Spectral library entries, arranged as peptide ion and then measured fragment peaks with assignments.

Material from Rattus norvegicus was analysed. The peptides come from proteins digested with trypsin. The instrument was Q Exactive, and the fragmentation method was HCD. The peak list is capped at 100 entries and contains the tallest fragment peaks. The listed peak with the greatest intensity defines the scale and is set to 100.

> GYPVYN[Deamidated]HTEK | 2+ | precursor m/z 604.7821
* 147.11 | 17 "y1"
* 159.09 | 8
* 169.13 | 100
* 175.12 | 22
* 192.42 | 4
* 193.04 | 4
* 193.10 | 39 "a2"
* 197.13 | 36
* 213.61 | 8
* 215.36 | 4
* 233.13 | 25
* 239.12 | 6
* 244.17 | 8
* 246.18 | 7
* 248.16 | 6
* 295.14 | 7
* 300.79 | 9
* 323.13 | 33
* 331.20 | 13
* 359.14 | 13
* 359.19 | 6 "y3-H2O"
* 377.20 | 8 "y3"
* 394.21 | 22
* 422.20 | 30
* 454.74 | 7
* 475.22 | 5 "int. PVYN[Deamidated]"
* 486.24 | 8
* 490.26 | 7
* 494.74 | 12 "y8++"
* 496.25 | 9 "y4-H2O"
* 514.26 | 17 "y4"
* 525.77 | 7
* 600.29 | 10
* 629.29 | 17 "y5"
* 670.30 | 7
* 672.24 | 6
* 687.32 | 59
* 774.34 | 9 "y6-H2O"
* 786.38 | 42
* 792.35 | 45 "y6"
* 805.38 | 6
* 891.42 | 14 "y7"
* 948.44 | 7
* 988.47 | 19 "y8"
Reliability: 99%

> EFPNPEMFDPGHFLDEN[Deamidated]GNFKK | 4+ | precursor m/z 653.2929
* 143.12 | 4
* 144.08 | 6
* 147.11 | 16 "y1"
* 159.09 | 14
* 162.09 | 9
* 167.08 | 28
* 176.11 | 8
* 184.11 | 24
* 186.09 | 11
* 195.08 | 5
* 199.11 | 17
* 199.18 | 5
* 204.10 | 4
* 207.11 | 100
* 212.08 | 3
* 212.10 | 81
* 221.13 | 12
* 227.10 | 28
* 227.18 | 4
* 228.14 | 3
* 231.11 | 37
* 235.11 | 16
* 249.12 | 68 "a2"
* 251.12 | 5
* 259.11 | 8 "b2-H2O"
* 260.20 | 6
* 263.10 | 8
* 267.15 | 4
* 275.21 | 6 "y2"
* 276.17 | 4
* 277.12 | 8 "b2"
* 292.14 | 11 "int. PGH"
* 297.17 | 3 "y5++"
* 299.17 | 3
* 300.82 | 3
* 301.13 | 3
* 331.23 | 4
* 341.14 | 4 "int. NPE"
* 354.69 | 4 "y6++"
* 358.14 | 14 "int. PEM"
* 394.14 | 5 "int. MFD"
* 410.20 | 7 "y7-H2O++"
* 411.21 | 5
* 421.17 | 12
* 422.28 | 5 "y3"
* 438.20 | 13 "int. PNPE"
* 439.21 | 12 "int. PGHF"
* 444.32 | 3
* 470.20 | 5 "b4-H2O"
* 477.22 | 4
* 501.91 | 8 "y13+++"
* 551.73 | 4
* 552.21 | 6
* 552.30 | 4 "int. PGHFL"
* 554.23 | 4
* 558.36 | 7
* 569.24 | 8 "int. PNPEM"
* 593.34 | 20 "y5"
* 602.23 | 5
* 620.24 | 31 "int. PEMFD"
* 667.32 | 16 "int. PGHFLD"
* 675.33 | 6 "y11++"
* 696.30 | 3 "b6-H2O"
* 703.84 | 3 "y12++"
* 708.37 | 20 "y6"
* 708.65 | 5
* 743.35 | 7 "y13-H2O++"
* 744.45 | 9
* 745.44 | 4
* 752.36 | 46 "y13++"
* 774.30 | 4
* 796.36 | 5
* 809.88 | 5 "y14++"
* 819.39 | 4
* 820.41 | 3
* 831.34 | 8
* 837.42 | 14 "y7"
* 838.41 | 5
* 873.48 | 6
* 883.41 | 7 "y15++"
* 911.38 | 12
* 912.37 | 5
* 948.94 | 9 "y16++"
* 952.44 | 14 "y8"
* 1013.46 | 3 "y17++"
* 1058.45 | 5
* 1059.56 | 6
* 1061.98 | 7 "y18++"
* 1062.47 | 6
* 1064.01 | 4
* 1065.52 | 16 "y9"
* 1068.45 | 4
* 1160.62 | 14
* 1161.60 | 5
* 1171.50 | 4
* 1212.59 | 17 "y10"
* 1229.51 | 4
* 1503.73 | 10 "y13"
* 1504.71 | 5
* 1530.61 | 3
Reliability: 99%

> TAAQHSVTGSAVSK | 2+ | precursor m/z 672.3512
* 145.10 | 22 "a2"
* 147.11 | 53 "y1"
* 173.09 | 76 "b2"
* 234.14 | 100 "y2"
* 244.13 | 20 "b3"
* 333.21 | 26 "y3"
* 396.89 | 19
* 528.70 | 19
* 548.29 | 18
* 596.27 | 24 "b6"
* 649.35 | 21 "y7"
* 748.42 | 34 "y8"
* 835.45 | 74 "y9"
* 836.44 | 25
* 940.45 | 21 "b10"
* 972.50 | 48 "y10"
* 993.46 | 26
* 1011.48 | 25 "b11"
* 1373.58 | 19
Reliability: 99%